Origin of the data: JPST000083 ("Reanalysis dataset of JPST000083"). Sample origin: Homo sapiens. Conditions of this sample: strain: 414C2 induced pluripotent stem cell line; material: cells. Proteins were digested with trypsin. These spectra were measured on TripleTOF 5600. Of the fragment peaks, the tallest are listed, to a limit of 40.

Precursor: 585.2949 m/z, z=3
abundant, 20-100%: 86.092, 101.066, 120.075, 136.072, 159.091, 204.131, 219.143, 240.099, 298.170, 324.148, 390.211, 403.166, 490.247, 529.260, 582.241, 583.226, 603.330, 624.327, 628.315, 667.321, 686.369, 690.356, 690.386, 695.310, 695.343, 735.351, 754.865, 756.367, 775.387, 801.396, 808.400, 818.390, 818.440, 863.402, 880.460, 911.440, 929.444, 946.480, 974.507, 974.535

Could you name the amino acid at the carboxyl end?
Arginine, written R.

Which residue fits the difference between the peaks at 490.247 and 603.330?
The spacing of 113.083 matches leucine or isoleucine (L/I), whose residue mass is 113.084.

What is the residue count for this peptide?
It has 13 residues.

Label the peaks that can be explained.
490.247: y3
603.330: y4
690.356: y5
946.480: y7
324.148: b2
582.241: b4
695.310: b5
808.400: b6
801.396: y6-17
929.444: y7-17
667.321: a5
159.091: imm(W)

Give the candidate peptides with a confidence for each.
HWEEILQQSLWER
Estimated confidence: 99%

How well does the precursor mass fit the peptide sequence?
Expected m/z 585.2934; deviation +2.6 ppm.

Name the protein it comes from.
Dynamin-like GTPase OPA1, mitochondrial (OPA1, O60313), residues 615 to 627.

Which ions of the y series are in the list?
y3, y4, y5 and y7.